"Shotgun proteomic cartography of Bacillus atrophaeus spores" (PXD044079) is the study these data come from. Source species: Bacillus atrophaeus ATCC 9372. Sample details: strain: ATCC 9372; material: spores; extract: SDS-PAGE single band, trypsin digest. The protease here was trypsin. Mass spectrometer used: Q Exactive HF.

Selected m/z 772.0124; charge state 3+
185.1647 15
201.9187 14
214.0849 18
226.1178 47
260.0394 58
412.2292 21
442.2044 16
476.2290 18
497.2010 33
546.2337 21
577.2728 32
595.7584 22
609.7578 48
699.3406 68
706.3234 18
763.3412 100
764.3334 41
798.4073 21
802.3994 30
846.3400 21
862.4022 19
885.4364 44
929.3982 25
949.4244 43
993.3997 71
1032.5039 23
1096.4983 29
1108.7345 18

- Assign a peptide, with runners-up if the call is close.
  FM(ox)HHYNFPQFSVGETGPM(ox)R
Reliability: very strong, 99%

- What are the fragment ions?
  476.2290 -> y4, 577.2728 -> y5, 706.3234 -> y6, 763.3412 -> y7, 862.4022 -> y8, 949.4244 -> y9, 1096.4983 -> y10, 846.3400 -> b6, 993.3997 -> b7, 497.2010 -> b7^2, 609.7578 -> b9^2, 412.2292 -> y4-64, 699.3406 -> y7-64, 798.4073 -> y8-64, 885.4364 -> y9-64, 1032.5039 -> y10-64, 929.3982 -> b7-64, 226.1178 -> internal-PQ

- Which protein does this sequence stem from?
  Polyribonucleotide nucleotidyltransferase (pnp, A0ABM5LWP3), residues 377 to 395.